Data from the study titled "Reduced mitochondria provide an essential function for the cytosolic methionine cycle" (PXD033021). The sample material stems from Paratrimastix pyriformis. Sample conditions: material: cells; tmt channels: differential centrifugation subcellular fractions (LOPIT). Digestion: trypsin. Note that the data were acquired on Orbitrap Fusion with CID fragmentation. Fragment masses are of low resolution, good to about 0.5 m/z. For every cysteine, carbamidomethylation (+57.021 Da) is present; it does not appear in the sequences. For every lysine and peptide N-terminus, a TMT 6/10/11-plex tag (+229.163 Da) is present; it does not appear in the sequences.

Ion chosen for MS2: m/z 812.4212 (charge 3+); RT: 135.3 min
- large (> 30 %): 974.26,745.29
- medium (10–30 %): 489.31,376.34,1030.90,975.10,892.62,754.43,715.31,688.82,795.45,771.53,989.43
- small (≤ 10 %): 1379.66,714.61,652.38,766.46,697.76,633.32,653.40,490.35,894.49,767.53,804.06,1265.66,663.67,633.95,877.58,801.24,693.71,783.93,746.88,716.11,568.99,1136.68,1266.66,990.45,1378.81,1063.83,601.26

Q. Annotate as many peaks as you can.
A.
* 376.34 = y1 +K
* 489.31 = y2 +I
* 652.38 = y3 +Y
* 766.46 = y4 +N
* 894.49 = y5 +Q
* 989.43 = b7
* 1136.68 = b8 +F
* 568.99 = b8 2+
* 1265.66 = b9 +E
* 633.32 = b9 2+
* 771.53 = b11 2+ +YL
* 892.62 = b13 2+ +QN
* 974.26 = b14 2+ +Y
* 1030.90 = b15 2+ +I
* 877.58 = y5-NH3
* 490.35 = y2 13C
* 990.45 = b7 13C
* 1266.66 = b9 13C

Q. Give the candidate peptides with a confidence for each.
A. TQDNTEAFEYLQNYIK
Match confidence: 0.99

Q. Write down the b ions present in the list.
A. b7, b8, b9, b11, b13, b14 and b15.

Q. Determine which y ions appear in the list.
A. y1, y2, y3, y4 and y5.

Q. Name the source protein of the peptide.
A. 40S ribosomal protein S12 (PAPYR_5805, A0ABQ8UL29), residues 373 to 388.

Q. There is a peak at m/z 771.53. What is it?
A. The ion observed at m/z 771.53 is b11 2+. It represents the first 11 residues (TQDNTEAFEYL), charge 2+.